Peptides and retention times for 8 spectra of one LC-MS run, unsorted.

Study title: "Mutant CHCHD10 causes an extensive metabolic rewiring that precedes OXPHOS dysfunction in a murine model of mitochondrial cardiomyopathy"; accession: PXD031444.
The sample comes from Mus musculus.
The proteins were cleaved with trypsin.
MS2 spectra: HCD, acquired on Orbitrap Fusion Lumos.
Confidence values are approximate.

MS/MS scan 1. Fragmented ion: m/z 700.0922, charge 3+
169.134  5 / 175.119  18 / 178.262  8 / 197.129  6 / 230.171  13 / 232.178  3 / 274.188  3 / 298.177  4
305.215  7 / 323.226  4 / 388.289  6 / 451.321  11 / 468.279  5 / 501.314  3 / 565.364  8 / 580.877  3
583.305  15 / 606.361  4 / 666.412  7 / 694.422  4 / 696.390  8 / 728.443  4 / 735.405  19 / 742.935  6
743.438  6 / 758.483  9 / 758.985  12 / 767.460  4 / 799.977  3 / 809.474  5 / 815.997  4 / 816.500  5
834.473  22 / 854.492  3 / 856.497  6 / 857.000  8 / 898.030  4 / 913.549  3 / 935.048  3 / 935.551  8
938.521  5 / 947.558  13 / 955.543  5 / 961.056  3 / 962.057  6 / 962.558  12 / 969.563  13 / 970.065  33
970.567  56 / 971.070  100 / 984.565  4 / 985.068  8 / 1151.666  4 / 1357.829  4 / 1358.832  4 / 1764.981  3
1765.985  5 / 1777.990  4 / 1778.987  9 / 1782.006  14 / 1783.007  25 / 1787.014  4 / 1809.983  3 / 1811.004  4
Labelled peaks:
175.119 y1
274.188 y2
305.215 whole tag
468.279 b1
501.314 y4
580.877 y7^2
583.305 b2
696.390 b3
728.443 y6
742.935 b7^2
743.438 b7^2+i
758.483 y10^2
758.985 y10^2+i
809.474 b4
815.997 y11^2
816.500 y11^2+i
856.497 b9^2
857.000 b9^2+i
938.521 b5
Rank 1: (tmtpro)-YDLLEK(tmtpro)NINIVR 99%
Looks chimeric with: (tmtpro)-MGLEVIPVTSTTNK(tmtpro) [z=3] - y1 451.321, y2 565.364, b3 606.361, y3 666.412, b4 735.405, y4 767.460, b5 834.473, y5 854.492, b6 947.558, y6 955.543, y8 1151.666
Recorded at 73.0 min

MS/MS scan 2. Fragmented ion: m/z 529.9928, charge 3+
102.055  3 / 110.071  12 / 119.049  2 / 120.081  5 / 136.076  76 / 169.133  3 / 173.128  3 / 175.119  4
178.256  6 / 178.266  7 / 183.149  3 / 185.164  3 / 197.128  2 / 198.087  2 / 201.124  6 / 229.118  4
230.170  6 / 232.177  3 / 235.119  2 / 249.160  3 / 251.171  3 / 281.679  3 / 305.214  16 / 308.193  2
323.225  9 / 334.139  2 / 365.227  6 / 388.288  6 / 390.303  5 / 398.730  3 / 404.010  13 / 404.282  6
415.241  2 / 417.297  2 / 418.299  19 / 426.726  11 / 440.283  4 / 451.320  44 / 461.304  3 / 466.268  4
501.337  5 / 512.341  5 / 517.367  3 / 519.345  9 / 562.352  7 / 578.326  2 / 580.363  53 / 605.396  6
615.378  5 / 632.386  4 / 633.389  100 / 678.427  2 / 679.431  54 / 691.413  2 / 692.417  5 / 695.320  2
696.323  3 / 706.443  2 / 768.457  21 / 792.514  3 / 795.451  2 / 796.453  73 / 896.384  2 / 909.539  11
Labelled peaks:
102.055 immonium E
136.076 immonium Y
201.124 int(VE-CO)
229.118 int(VE)
281.679 y2-H2O^2
305.214 whole tag
390.303 a1
418.299 b1
451.320 y1
501.337 b2-H2O
519.345 b2
562.352 y2-H2O
580.363 y2
605.396 a3
615.378 b3-H2O
633.389 b3
679.431 y3
768.457 a4
792.514 y4
796.453 b4
909.539 b5
Rank 1: (tmtpro)-ITNYIVEK(tmtpro) 99%
Recorded at 64.4 min

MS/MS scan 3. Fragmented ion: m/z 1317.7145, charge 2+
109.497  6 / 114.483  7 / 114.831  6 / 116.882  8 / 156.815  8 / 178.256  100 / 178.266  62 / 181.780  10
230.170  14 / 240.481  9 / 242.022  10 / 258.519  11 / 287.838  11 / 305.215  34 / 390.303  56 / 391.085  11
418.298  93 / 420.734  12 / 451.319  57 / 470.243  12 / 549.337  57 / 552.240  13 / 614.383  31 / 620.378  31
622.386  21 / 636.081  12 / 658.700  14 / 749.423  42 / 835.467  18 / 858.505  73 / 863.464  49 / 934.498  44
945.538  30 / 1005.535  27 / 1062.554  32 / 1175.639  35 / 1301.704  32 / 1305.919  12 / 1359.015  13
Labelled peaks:
305.215 whole tag
390.303 a1
418.298 b1
451.319 y1
549.337 b2
614.383 y2
620.378 b3
749.423 b4
835.467 a5
858.505 y4
863.464 b5
934.498 b6
945.538 y5
1005.535 b7
1062.554 b8
1175.639 b9
1301.704 y9
Rank 1: (tmtpro)-IMAENAAGISAPSATSPFYK(tmtpro) 99%
Recorded at 76.8 min

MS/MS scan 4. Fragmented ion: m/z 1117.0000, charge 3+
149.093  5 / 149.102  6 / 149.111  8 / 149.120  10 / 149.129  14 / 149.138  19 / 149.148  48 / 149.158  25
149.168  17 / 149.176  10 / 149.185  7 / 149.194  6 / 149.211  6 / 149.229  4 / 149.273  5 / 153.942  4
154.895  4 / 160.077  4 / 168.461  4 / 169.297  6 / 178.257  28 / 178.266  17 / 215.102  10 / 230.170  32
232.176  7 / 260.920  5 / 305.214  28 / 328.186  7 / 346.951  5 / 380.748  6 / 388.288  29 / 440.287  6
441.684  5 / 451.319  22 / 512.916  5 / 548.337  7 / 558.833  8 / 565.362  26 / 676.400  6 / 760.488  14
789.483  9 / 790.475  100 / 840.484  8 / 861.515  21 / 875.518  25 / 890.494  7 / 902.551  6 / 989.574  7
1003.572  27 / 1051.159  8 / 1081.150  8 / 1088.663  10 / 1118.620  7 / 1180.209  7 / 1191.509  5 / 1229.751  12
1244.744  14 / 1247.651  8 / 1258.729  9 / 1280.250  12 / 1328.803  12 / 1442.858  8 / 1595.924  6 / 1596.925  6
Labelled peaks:
215.102 b2
305.214 whole tag
328.186 b3
380.748 b4^2
451.319 y1
548.337 y2-NH3
558.833 b7^2
565.362 y2
676.400 y3-NH3
760.488 b4
789.483 int(LK(tmtpro)DQ)
790.475 y4
840.484 y9^2
861.515 y5
875.518 b5
989.574 y6
1003.572 b6
1118.620 y7
1229.751 b8
1244.744 b16^2
1247.651 y8
1280.250 b17^2
1328.803 b9
Rank 1: (ac)-ATLK(tmtpro)DQLIVDLLK(tmtpro)EEQAPQNK(tmtpro) 90%
Recorded at 100.7 min

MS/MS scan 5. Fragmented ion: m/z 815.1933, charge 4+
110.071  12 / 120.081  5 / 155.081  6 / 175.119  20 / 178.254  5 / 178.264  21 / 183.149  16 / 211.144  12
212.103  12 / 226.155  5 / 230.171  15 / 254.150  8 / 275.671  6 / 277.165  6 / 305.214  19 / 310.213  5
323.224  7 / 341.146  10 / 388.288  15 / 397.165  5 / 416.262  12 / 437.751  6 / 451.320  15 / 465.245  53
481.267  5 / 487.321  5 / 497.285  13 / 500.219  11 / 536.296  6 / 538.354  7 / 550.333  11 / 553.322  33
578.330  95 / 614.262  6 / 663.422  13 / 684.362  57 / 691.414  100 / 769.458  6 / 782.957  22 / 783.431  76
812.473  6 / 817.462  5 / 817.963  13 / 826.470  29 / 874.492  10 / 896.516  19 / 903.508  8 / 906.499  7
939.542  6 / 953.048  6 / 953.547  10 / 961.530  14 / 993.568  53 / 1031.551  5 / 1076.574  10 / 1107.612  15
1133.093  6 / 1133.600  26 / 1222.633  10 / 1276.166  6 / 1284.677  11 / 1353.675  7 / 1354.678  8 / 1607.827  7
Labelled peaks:
110.071 immonium H
155.081 int(PG)
175.119 y1
183.149 int(IP-CO)
211.144 int(IP)
212.103 int(PN)
254.150 int(PGV)
277.165 y4^2
305.214 whole tag
310.213 int(PLV)
341.146 int(PNE)
397.165 int(MHQ)
416.262 y3
465.245 b1
497.285 y8^2
500.219 int(PGVMD)
536.296 y4-NH3
550.333 a2
553.322 y4
578.330 b2
614.262 int(PGVMDN)
663.422 a3
684.362 y5
691.414 b3
782.957 b8^2
783.431 y6
817.462 b9-H2O^2
817.963 b9-NH3^2
826.470 b9^2
874.492 int(PNETK(tmtpro))
896.516 y7
903.508 b11^2
953.048 b12^2
953.547 b12^2+i
961.530 int(PNETK(tmtpro)S)
993.568 y8
1031.551 b6
1107.612 y9
1133.093 b15^2
1222.633 y10
1353.675 y11
1354.678 y11+i
Rank 1: (tmtpro)-C(cam)IIPNETK(tmtpro)SPGVMDNPLVMHQLR 99%
Recorded at 70.1 min

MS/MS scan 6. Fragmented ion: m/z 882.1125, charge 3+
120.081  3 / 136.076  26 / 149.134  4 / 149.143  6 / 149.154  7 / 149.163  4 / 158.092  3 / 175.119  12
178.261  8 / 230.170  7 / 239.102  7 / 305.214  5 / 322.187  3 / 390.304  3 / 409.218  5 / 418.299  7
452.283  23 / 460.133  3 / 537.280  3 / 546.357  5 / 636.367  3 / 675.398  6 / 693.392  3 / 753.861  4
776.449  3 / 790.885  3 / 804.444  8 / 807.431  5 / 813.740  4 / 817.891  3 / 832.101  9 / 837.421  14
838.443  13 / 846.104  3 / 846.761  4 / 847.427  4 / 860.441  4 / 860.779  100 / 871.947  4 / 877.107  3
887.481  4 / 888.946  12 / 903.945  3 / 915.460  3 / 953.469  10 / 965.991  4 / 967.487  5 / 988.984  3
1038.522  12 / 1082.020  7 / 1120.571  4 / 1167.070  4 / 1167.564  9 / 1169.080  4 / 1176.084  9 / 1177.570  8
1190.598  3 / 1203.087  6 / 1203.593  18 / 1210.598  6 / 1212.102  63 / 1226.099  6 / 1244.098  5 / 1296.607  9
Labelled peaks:
120.081 immonium F
158.092 y1-NH3
175.119 y1
305.214 whole tag
322.187 y2
390.304 a1
409.218 y3
418.299 b1
537.280 y4
546.357 b2
675.398 b3
776.449 a4
790.885 y13^2
804.444 b4
838.443 y7
847.427 y14^2
860.779 parent-CH4SO^3
887.481 b5-CH4SO
903.945 b12^2
967.487 y8
988.984 b14-H2O^2
1038.522 y9
1167.564 y10
1296.607 y11
Rank 1: (tmtpro)-LQEEM(ox)LQREEAESTLQSFR 99%
Recorded at 59.5 min

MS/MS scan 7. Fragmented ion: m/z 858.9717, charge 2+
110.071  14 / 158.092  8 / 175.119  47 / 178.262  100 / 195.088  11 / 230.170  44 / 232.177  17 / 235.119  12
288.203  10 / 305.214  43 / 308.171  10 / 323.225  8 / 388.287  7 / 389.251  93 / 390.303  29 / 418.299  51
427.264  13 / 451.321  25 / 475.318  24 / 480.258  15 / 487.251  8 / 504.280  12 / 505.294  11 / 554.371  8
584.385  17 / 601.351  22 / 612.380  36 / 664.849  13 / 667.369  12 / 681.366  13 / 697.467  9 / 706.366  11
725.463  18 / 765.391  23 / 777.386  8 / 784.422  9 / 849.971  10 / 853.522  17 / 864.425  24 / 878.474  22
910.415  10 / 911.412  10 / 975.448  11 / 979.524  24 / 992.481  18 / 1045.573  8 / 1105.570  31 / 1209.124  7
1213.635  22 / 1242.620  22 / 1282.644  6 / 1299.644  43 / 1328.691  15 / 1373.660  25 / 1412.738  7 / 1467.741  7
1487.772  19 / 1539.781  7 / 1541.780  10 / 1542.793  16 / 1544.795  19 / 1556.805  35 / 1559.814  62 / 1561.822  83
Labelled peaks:
110.071 immonium H
158.092 y1-NH3
175.119 y1
195.088 int(GH)
288.203 y2
305.214 whole tag
308.171 int(GHL)
389.251 y3
390.303 a1
418.299 b1
475.318 b2
487.251 y4-NH3
504.280 y4
505.294 b7-H2O^2
584.385 a3
612.380 b3
664.849 b9^2
697.467 a4
706.366 b10-H2O^2
725.463 b4
777.386 y6
849.971 parent-H2O^2
853.522 b5
864.425 y7
975.448 y8-NH3
992.481 y8
1105.570 y9
1242.620 y10
1299.644 y11
1328.691 b9
Rank 1: (tmtpro)-LGHLQSSWDTLR 99%
Recorded at 57.5 min

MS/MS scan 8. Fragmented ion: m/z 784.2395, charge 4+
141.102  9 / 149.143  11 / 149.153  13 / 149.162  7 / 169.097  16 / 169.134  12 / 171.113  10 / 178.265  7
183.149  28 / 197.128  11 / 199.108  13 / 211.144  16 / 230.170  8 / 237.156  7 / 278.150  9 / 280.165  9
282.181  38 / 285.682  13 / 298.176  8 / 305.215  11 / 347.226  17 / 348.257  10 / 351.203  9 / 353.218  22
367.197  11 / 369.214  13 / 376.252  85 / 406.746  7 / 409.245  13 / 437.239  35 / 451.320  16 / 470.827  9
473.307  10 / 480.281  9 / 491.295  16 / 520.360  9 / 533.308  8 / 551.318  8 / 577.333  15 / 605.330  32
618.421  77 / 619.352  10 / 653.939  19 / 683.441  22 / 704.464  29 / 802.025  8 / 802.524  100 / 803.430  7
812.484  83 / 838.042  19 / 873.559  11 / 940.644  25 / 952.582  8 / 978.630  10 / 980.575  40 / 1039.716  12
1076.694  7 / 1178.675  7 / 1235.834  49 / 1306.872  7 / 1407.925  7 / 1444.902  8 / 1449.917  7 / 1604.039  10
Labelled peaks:
141.102 int(PA-CO)
169.097 int(PA)
169.134 int(PV-CO)
171.113 int(PT-CO)
183.149 int(PI-CO)
197.128 int(PV)
199.108 int(PT)
211.144 int(PI)
280.165 int(PVT-H2O)
282.181 int(PIA)
298.176 int(PVT)
305.215 whole tag
348.257 a1
353.218 int(PIAA)
367.197 int(PAPT)
369.214 int(APVT)
376.252 b1
409.245 int(PTPI)
437.239 int(PPIE)
451.320 y1
470.827 y3^2
473.307 b2
480.281 int(PTPIA)
520.360 y4^2
551.318 int(PTPIAA)
577.333 int(PAPTPI)
605.330 int(PPIEPA)
618.421 y6^2
653.939 y7^2
683.441 b4
704.464 y8^2
802.524 y10^2
812.484 b5
838.042 y11^2
873.559 y12^2
940.644 y3
952.582 a7
978.630 y14^2
980.575 b7
1039.716 y4
1178.675 b9
1235.834 y6
1306.872 y7
1407.925 y8
1604.039 y10
Rank 1: (tmtpro)-APPIEPAPTPIAAPVTAPVVGK(tmtpro)K(tmtpro) 99%
Recorded at 71.4 min